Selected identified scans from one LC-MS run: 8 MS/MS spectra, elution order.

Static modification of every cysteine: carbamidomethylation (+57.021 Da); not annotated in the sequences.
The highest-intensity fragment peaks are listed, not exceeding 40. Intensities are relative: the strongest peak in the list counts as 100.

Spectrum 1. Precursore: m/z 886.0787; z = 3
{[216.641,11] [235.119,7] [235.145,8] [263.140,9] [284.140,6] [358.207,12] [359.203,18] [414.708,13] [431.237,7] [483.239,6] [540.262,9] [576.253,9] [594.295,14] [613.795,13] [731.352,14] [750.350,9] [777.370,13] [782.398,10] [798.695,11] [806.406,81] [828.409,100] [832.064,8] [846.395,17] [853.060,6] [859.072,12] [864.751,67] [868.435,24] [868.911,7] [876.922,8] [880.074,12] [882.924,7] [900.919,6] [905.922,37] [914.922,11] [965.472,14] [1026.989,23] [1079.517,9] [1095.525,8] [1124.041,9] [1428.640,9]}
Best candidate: VYM(ox)GHGGKPWVSDFNHPHYQAGR
Estimated probability: 99%
Alternatives: none found
Formula: C120H166N36O32S; Precursor mass error: -1.8 ppm; Cleavages seen: 14 of 22; Neutral mass: 2655.214 Da
Peak assignments: internal-HP 235.119 | a2 235.145 | b2 263.140 | internal-PW 284.140 | y7++ 414.708 | y4 431.237 | y8++ 483.239 | y9++ 540.262 | y5 594.295 | y10++ 613.795 | y6 731.352 | b8-CH4SO 782.398 | y7 828.409 | b8 846.395 | y22+++ 853.060 | prec-CH4SO+++ 864.751 | prec-H2O+++ 880.074 | y15++ 905.922 | b16++ 914.922 | y8 965.472 | y18++ 1026.989 | y9 1079.517 | y19++ 1095.525 | y20++ 1124.041 | y12 1428.640

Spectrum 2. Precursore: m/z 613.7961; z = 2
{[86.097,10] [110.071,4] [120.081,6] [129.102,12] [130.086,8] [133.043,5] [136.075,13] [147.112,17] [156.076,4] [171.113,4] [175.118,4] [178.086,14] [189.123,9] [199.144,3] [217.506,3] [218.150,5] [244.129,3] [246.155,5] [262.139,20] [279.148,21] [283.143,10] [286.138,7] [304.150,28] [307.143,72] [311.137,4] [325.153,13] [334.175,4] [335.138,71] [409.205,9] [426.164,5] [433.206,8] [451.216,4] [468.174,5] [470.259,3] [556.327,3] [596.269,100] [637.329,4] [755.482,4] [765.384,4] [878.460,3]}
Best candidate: TSCLQYLDAR
Estimated probability: 90%
Alternatives: DKRDTSNFDK selected as M+1 - 5%
Formula: C51H83N15O18S; Precursor mass error: +1.2 ppm; Cleavages seen: 5 of 9; Neutral mass: 1225.578 Da
Peak assignments under the best match: imm(L/I) 86.097 | imm(C(cam)) 133.043 | imm(Y) 136.075 | y1 175.118 | y2 246.155 | y5 637.329 | y6 765.384 | y7 878.460

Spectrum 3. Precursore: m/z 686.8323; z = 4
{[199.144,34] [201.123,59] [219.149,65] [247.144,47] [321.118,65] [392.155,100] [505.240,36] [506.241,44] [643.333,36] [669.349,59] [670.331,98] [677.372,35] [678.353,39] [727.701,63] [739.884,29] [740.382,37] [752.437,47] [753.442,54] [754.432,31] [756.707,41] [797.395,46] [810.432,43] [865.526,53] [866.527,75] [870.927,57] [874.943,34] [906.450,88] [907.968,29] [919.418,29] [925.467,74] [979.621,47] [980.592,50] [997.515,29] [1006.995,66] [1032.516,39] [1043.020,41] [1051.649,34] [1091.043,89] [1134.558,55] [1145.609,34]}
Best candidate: TVEM(ox)SPAYTEEELKRFEEELAAR
Estimated probability: 90%
Alternatives: none found
Formula: C118H186N30O43S; Precursor mass error: -0.4 ppm; Cleavages seen: 6 of 22; Neutral mass: 2743.300 Da
Peak assignments: b2 201.123 | y18+++ 727.701 | y19+++ 756.707 | y14++ 874.943 | y15++ 925.467 | y16++ 1006.995 | y18++ 1091.043 | y19++ 1134.558

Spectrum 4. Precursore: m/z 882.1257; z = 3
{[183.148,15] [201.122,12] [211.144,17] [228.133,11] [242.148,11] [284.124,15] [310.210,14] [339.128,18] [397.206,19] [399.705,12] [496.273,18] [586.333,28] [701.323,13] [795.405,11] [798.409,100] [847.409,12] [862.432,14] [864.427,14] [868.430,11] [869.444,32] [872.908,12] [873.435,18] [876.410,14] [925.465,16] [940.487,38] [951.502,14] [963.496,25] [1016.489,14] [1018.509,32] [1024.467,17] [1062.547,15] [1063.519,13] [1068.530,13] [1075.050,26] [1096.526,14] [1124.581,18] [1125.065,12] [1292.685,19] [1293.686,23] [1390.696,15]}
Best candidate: DAPLVLWRPVGGEWQAAPDGAVSPR
Estimated probability: 90%
Alternatives: none found
Formula: C120H182N34O34; Precursor mass error: -0.2 ppm; Cleavages seen: 11 of 24; Neutral mass: 2643.355 Da
Peak assignments: internal-PL-CO 183.148 | internal-PL 211.144 | internal-GAV 228.133 | b3 284.124 | internal-PLV 310.210 | b4 397.206 | y8++ 399.705 | b5 496.273 | y6 586.333 | y8 798.409 | y17++ 847.409 | y9 869.444 | y18++ 925.465 | y10 940.487 | b18-H2O++ 963.496 | y19++ 1018.509 | y11 1068.530 | y20++ 1075.050 | y21++ 1124.581

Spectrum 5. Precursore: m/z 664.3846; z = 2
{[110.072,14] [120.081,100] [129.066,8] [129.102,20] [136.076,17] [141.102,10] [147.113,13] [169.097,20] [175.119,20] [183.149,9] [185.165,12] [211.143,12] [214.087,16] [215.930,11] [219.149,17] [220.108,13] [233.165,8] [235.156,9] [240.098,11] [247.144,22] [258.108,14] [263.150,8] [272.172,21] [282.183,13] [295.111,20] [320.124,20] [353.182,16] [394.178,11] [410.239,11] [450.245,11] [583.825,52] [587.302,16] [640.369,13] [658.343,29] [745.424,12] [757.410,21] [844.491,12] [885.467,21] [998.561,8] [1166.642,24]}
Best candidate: EQLLVLVEWAK
Estimated probability: 90%
Alternatives: none found
Formula: C63H102N14O17; Precursor mass error: -0.1 ppm; Cleavages seen: 4 of 10; Neutral mass: 1326.755 Da
Peak assignments: y1-H2O 129.102 | y1 147.113 | b2-H2O 240.098 | b2 258.108 | b3-H2O 353.182 | y6 745.424 | y7 844.491
Likely interfering peptide: GDFM(ox)FVIPALQVAHFQR, 3+, precursor 664.68. Ions: y1 175.119 | b3 320.124 | y3 450.245 | y4 587.302 | y5 658.343 | y6 757.410 | y7 885.467 | y10 1166.642

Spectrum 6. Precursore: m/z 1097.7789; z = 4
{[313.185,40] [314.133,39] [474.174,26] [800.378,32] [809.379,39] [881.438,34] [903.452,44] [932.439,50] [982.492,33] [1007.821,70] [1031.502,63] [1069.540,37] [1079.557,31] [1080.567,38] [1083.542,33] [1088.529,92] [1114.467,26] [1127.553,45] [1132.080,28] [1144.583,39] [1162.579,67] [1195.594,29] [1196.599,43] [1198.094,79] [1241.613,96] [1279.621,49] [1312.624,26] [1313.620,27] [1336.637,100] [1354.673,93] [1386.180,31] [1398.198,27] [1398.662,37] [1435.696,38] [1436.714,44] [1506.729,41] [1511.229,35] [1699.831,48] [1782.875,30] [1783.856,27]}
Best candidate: QALVEFEDVLGACNAVNYAADNQIYIAGHPAFVNYSTSQK
Estimated probability: 90%
Alternatives: none found
Formula: C195H291N51O63S; Precursor mass error: +0.2 ppm; Cleavages seen: 14 of 39; Neutral mass: 4387.086 Da
Peak assignments: b3 313.185 | b7-NH3 800.378 | y7-H2O 809.379 | b8 932.439 | b9 1031.502 | y19++ 1069.540 | b10-NH3 1127.553 | b10 1144.583 | y21++ 1162.579 | y22++ 1198.094 | y11 1241.613 | y23++ 1279.621 | y24++ 1336.637 | y25++ 1386.180 | y13 1435.696 | y14 1506.729 | b16-NH3 1699.831 | y16 1782.875

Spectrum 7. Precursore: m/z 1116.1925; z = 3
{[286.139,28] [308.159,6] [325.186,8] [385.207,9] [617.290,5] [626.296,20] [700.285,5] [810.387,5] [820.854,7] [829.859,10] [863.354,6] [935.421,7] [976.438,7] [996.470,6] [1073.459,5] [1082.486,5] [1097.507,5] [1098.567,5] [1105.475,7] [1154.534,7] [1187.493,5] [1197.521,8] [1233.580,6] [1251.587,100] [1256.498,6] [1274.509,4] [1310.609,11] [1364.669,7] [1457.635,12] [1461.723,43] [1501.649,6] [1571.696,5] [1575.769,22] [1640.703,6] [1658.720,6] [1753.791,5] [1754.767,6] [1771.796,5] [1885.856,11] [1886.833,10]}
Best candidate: DVAVSYYHFDLM(ox)NSINPLPGTWEEYLEK
Estimated probability: 99%
Alternatives: none found
Formula: C154H220N34O48S; Precursor mass error: +0.5 ppm; Cleavages seen: 16 of 27; Neutral mass: 3345.556 Da
Peak assignments: b3 286.139 | internal-INP 325.186 | b4 385.207 | b6-H2O 617.290 | y10++ 626.296 | y6 810.387 | b14-H2O++ 820.854 | b14++ 829.859 | b8 935.421 | y7 996.470 | b9 1082.486 | y8 1097.507 | y9 1154.534 | b10 1197.521 | y10-H2O 1233.580 | y10 1251.587 | b11 1310.609 | y11 1364.669 | b12 1457.635 | y12 1461.723 | y13 1575.769 | b14-H2O 1640.703 | b14 1658.720 | b15-H2O 1753.791 | b15-NH3 1754.767 | b15 1771.796 | b16 1885.856

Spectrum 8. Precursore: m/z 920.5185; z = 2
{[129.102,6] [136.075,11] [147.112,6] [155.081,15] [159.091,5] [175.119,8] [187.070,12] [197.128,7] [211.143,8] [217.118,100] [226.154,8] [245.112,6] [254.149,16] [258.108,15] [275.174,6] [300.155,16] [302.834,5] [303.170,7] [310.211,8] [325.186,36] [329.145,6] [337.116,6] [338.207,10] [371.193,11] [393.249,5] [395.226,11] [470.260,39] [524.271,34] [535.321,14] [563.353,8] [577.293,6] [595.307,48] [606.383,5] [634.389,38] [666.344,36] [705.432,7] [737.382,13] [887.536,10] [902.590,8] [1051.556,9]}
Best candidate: (pyro)-QILGEAAAPVQPLVPGVPT
Estimated probability: 90%
Alternatives: none found
Formula: C85H138N20O25; Precursor mass error: +4.5 ppm; Cleavages seen: 8 of 18; Neutral mass: 1839.022 Da
Peak assignments: internal-PG 155.081 | internal-GE 187.070 | a2 197.128 | internal-PL 211.143 | y2 217.118 | internal-VPG 254.149 | internal-GEA 258.108 | internal-LGE 300.155 | a3 310.211 | internal-PVQ 325.186 | internal-GEAA 329.145 | b3 338.207 | internal-LGEA 371.193 | b4 395.226 | y5 470.260 | b5 524.271 | internal-PVQPL 535.321 | internal-PLVPGV 563.353 | b6-H2O 577.293 | b6 595.307 | internal-PVQPLV 634.389 | b7 666.344 | b8 737.382

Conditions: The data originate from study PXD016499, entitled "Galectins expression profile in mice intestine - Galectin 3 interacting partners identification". Source species: Mus musculus. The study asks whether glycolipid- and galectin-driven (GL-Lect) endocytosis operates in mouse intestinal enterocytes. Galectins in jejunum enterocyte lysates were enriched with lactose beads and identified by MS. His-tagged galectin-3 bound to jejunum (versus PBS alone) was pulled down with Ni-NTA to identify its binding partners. Experimental condition: strain: C57BL/6; material: jejunum enterocytes. Digestion of the proteins employed trypsin. The method of fragmentation was HCD.